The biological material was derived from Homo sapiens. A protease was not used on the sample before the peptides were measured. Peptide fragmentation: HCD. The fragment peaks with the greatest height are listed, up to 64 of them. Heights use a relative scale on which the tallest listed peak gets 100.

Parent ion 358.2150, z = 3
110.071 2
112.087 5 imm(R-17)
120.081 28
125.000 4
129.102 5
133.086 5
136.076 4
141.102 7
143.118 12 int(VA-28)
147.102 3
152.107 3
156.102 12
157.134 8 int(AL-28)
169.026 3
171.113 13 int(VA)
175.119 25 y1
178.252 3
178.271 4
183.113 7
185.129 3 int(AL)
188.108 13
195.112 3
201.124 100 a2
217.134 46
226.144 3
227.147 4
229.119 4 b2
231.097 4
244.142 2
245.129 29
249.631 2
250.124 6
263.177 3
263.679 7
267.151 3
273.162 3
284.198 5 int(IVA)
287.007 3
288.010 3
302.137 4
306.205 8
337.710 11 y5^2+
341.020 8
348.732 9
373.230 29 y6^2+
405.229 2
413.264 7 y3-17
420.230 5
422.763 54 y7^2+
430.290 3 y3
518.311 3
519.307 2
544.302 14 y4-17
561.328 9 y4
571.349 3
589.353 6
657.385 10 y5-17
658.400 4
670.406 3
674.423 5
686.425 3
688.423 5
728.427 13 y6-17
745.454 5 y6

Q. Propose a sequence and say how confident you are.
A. DIVALMVRR
Confidence in the match: secure, 99%